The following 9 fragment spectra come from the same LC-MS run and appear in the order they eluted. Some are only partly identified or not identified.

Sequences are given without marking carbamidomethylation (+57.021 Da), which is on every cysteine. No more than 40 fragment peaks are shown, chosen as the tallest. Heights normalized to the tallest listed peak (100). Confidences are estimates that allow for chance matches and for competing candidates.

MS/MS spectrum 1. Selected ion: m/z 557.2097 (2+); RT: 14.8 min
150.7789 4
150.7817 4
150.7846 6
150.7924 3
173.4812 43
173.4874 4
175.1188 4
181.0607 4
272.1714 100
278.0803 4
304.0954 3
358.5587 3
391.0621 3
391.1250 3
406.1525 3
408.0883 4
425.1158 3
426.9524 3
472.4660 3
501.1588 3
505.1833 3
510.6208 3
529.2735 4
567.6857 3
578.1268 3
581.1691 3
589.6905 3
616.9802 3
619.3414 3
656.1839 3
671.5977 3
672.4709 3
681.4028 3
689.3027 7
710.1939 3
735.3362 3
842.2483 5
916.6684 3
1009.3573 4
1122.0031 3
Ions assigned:
mz,ion
175.1188,y_1
272.1714,y_2
278.0803,b_2
408.0883,b_3-NH3
425.1158,b_3
529.2735,y_5
656.1839,b_5
689.3027,y_6
710.1939,b_6-NH3
842.2483,b_7
Best candidate: NM(diox)M(ox)CAADPR, probability 85%
Chemical formula: C40H68N14O17S3; Share of listed intensity explained: 50%; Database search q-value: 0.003; From protein: Tubulin beta-1/beta-2 chain (TUBB1, P04690); Order taken from the database: N1-M2, A6-D7

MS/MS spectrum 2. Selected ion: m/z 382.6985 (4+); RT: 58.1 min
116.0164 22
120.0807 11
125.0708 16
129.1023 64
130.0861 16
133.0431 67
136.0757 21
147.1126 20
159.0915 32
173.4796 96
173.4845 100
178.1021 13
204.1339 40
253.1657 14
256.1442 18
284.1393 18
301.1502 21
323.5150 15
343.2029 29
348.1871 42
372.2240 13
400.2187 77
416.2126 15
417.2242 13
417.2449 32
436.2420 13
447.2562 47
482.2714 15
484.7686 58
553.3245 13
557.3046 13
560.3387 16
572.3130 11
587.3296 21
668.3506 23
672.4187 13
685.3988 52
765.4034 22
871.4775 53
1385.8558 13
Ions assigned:
mz,ion
129.1023,y_1-H2O
130.0861,y_1-NH3
133.0431,immonium C(cam)
147.1126,y_1
159.0915,immonium W
204.1339,y_2
301.1502,b_3
323.5150,y_8^3+
343.2029,y_6^2+
372.2240,a_4
400.2187,b_4
416.2126,y_4
436.2420,y_7^2+
482.2714,int(LRPD)
484.7686,y_8^2+
553.3245,int(PWLR)
572.3130,y_5
685.3988,y_6
765.4034,int(PWLRPD)
871.4775,y_7
Best candidate: KN(deam)GVCPWLRPDGK, probability 98%
Chemical formula: C67H106N20O19S; Share of listed intensity explained: 53%; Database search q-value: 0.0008; From protein: S-adenosylmethionine synthase (METM, A8HYU5); Order taken from the database: K1-G3, P10-D11

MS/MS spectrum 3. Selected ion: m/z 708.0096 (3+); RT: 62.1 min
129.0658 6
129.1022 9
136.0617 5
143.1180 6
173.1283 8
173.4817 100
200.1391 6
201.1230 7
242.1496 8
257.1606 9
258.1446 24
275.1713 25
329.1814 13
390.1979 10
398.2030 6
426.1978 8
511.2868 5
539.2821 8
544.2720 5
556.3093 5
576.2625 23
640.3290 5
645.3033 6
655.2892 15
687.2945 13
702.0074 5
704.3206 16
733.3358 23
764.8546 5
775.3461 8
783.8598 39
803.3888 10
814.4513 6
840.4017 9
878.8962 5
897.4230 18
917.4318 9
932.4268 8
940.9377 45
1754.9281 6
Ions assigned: none
Best candidate: not identified

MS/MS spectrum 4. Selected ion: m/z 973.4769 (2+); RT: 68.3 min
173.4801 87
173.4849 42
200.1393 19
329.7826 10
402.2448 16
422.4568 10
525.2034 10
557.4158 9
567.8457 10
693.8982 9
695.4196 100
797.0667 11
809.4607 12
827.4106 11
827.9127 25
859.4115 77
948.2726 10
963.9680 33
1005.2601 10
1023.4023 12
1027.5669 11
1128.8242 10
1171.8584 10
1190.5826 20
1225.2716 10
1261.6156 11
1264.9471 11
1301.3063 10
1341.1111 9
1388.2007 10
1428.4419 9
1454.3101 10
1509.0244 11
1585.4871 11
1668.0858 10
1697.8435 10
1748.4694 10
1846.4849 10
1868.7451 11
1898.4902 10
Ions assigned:
mz,ion
200.1393,a_2
402.2448,y_3
695.4196,y_6
809.4607,y_7
827.4106,y_15-CH4SO^2+
827.9127,y_15-CH4SO^2+ isotope
859.4115,y_15^2+
963.9680,parent-H2O^2+
1027.5669,y_9
Best candidate: QVPGM(ox)TCQFANPPVQVR at M+1, probability 80%; or QVP(ox)GMTCQFANPPVQVR at M+1, probability 5%
Same sequence; the site is what is uncertain.
From protein: threonine synthase (CHLRE_10g451900v5, A8HZZ1)

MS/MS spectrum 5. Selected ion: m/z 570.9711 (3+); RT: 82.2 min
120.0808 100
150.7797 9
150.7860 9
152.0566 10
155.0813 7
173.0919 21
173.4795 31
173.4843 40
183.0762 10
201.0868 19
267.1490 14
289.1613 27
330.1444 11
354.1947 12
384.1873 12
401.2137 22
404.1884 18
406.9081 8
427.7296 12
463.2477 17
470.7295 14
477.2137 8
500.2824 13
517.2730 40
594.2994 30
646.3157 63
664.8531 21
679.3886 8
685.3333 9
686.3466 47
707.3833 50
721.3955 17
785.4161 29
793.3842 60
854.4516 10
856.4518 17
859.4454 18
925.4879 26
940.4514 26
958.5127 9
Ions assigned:
mz,ion
120.0808,immonium F
354.1947,b_7^2+
384.1873,y_3-NH3
401.2137,y_3
427.7296,b_8^2+
463.2477,b_9^2+
500.2824,y_4
594.2994,b_6
679.3886,a_7
686.3466,y_6
707.3833,b_7
785.4161,y_7
854.4516,b_8
856.4518,y_8
925.4879,b_9
Best candidate: HLGASQIFAVDAVPER at M+1, probability 90%
Chemical formula: C76H120N22O23; Share of listed intensity explained: 44%; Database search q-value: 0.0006; From protein: Enoyl reductase (ER) domain-containing protein (CHLRE_10g431550v5, A8IB95); Order taken from the database: H1-Q6, D11-A12, P14-R16

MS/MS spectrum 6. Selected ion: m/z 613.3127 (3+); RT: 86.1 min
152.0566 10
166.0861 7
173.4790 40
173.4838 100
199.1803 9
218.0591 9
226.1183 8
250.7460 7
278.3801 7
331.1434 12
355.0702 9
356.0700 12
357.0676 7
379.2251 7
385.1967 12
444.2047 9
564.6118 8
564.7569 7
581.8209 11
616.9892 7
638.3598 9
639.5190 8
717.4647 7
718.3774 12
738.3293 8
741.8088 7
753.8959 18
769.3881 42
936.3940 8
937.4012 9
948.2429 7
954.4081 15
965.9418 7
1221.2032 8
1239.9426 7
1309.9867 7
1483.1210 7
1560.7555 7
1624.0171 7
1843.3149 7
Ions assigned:
mz,ion
218.0591,b_2
331.1434,b_3
581.8209,y_11^2+
638.3598,y_12^2+
718.3774,y_13^2+
753.8959,y_14^2+
Best candidate: CGLACLPHVQEAIAAAR at M+1, probability 85%
Chemical formula: C77H129N25O23S2; Share of listed intensity explained: 14%; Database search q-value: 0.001; From protein: Isochorismatase-like domain-containing protein (CHLRE_16g674650v5, A8J3J7); Order taken from the database: C1-G2, P7-R17

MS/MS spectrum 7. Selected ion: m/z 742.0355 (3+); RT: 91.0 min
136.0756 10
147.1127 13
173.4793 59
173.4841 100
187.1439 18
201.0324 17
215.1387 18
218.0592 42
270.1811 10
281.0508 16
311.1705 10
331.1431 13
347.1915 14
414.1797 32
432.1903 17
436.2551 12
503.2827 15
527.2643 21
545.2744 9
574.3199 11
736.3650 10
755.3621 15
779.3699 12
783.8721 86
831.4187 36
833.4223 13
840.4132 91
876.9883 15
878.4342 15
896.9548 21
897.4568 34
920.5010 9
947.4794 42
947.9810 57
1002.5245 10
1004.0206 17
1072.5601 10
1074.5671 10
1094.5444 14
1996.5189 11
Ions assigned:
mz,ion
147.1127,y_1
187.1439,int(IT-CO)
215.1387,int(IT)
218.0592,b_2
331.1431,b_3
347.1915,y_3
414.1797,b_4-H2O
432.1903,b_4
503.2827,y_5
527.2643,b_5-H2O
545.2744,b_5
574.3199,y_6
736.3650,parent-NH3^3+
755.3621,y_16^2+
783.8721,y_17^2+
831.4187,y_8
840.4132,y_18^2+
896.9548,y_19^2+
897.4568,y_19^2+ isotope
947.4794,y_20^2+
947.9810,y_20^2+ isotope
1004.0206,y_21^2+
1072.5601,y_11
Best candidate: GCITIIGGGDSVAAVEQAGVAEK, carrying a sodium ion in place of a proton (+21.982 Da) at an undetermined site, probability 90%

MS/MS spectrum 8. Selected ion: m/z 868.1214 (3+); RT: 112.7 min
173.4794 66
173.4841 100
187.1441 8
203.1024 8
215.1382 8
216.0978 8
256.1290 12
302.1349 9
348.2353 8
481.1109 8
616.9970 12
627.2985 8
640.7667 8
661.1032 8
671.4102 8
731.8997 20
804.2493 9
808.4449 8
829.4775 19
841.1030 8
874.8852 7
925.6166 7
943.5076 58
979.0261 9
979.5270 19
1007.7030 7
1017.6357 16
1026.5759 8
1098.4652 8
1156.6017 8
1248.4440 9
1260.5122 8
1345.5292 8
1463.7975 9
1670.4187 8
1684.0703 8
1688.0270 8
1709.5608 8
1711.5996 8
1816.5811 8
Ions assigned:
mz,ion
203.1024,a_2
256.1290,int(PGT)
302.1349,int(SVD)
627.2985,b_6-H2O
731.8997,y_13^2+
829.4775,y_8
943.5076,y_18^2+
979.0261,y_19^2+
979.5270,y_19^2+ isotope
1026.5759,y_20-H2O^2+
Best candidate: TESVDLAPGTPAPFFELPDVVSGKK at M+1, probability 60%

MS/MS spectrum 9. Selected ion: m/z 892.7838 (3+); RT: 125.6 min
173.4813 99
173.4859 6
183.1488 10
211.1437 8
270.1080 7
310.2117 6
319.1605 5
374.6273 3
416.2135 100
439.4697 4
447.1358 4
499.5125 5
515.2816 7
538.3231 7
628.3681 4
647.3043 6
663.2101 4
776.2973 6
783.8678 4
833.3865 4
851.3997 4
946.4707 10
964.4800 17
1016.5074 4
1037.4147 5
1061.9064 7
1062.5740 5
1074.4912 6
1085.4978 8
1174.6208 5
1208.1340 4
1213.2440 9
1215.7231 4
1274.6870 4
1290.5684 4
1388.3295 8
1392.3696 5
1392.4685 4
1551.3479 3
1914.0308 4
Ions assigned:
mz,ion
183.1488,int(LP-CO)
211.1437,int(LP)
270.1080,int(PGD)
310.2117,int(PIV)
319.1605,y_3
416.2135,y_4
447.1358,int(DSED)
515.2816,y_5
538.3231,int(PIVLD)
628.3681,y_6
647.3043,b_6
833.3865,b_8-H2O
851.3997,b_8
946.4707,b_9-H2O
964.4800,b_9
1074.4912,y_10
1174.6208,b_11
1290.5684,y_12
Best candidate: M(ox)TN(deam)GLLFGLPIVLDTDSEDIVPGDK, probability 80%

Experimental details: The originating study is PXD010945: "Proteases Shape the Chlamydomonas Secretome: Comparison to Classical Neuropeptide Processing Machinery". Sample origin: Chlamydomonas reinhardtii. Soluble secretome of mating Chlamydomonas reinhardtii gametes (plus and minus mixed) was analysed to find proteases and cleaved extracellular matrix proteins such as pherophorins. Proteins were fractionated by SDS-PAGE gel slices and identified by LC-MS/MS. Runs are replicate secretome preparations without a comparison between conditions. Conditions of this sample: material: soluble secretome of mating gametes; extract: SDS-PAGE gel slice, tryptic digest. The digest was prepared with trypsin. The instrument in this experiment was Orbitrap Fusion; ions were fragmented by HCD.